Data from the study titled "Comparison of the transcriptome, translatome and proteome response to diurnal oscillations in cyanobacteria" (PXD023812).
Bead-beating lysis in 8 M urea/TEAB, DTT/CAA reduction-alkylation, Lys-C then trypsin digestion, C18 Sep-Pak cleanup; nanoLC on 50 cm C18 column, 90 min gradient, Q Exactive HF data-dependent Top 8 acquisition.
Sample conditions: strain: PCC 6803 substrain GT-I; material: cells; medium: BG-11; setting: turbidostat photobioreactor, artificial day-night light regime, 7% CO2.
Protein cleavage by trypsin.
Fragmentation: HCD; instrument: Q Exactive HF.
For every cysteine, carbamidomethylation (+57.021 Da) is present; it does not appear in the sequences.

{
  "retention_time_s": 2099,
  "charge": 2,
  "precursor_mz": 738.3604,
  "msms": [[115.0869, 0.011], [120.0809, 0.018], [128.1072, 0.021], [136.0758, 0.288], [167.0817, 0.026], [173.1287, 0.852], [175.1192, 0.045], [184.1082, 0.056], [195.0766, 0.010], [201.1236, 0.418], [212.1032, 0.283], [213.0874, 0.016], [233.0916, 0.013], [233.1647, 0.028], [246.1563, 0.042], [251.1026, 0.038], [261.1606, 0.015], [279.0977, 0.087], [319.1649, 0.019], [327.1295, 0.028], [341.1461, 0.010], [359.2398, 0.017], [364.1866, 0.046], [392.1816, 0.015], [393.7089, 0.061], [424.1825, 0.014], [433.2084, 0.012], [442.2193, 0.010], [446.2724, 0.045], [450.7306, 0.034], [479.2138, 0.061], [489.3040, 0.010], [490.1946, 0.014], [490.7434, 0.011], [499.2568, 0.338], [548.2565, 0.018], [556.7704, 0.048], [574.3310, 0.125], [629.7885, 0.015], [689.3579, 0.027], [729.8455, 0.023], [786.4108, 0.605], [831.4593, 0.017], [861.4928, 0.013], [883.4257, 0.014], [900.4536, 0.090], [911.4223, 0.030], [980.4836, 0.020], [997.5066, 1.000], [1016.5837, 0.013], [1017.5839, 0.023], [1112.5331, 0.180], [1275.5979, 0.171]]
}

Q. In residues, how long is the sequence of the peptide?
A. Its length is 13 residues.

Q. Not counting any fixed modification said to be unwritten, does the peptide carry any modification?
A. None to report.

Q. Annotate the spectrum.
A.
  175.1192 y1
  246.1563 y2
  359.2398 y3
  446.2724 y4
  574.3310 y5
  689.3579 y6
  786.4108 y7
  393.7089 y7++
  900.4536 y8
  450.7306 y8++
  997.5066 y9
  499.2568 y9++
  1112.5331 y10
  556.7704 y10++
  1275.5979 y11
  201.1236 b2
  364.1866 b3
  479.2138 b4
  883.4257 y8-NH3
  442.2193 y8-NH3++
  980.4836 y9-NH3
  490.7434 y9-NH3++
  548.2565 y10-NH3++
  629.7885 y11-NH3++
  173.1287 a2
  729.8455 precursor-NH3++
  184.1082 int(PN-CO)
  212.1032 int(PN)
  213.0874 int(DP)
  251.1026 int(YD-CO)
  279.0977 int(YD)
  327.1295 int(DPN)
  341.1461 int(PDQ)
  392.1816 int(IYD)
  424.1825 int(DPNP)
  490.1946 int(YDPN)
  136.0758 Y immonium

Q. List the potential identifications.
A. SIYDPNPDQSLAR
Certainty: 99%

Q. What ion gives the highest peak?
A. m/z 997.5066 is assigned as y9, that is, the last 9 residues (PNPDQSLAR), charge 1+.

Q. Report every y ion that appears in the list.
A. y1, y2, y3, y4, y5, y6, y7, y8, y9, y10 and y11.

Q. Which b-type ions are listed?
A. b2, b3 and b4.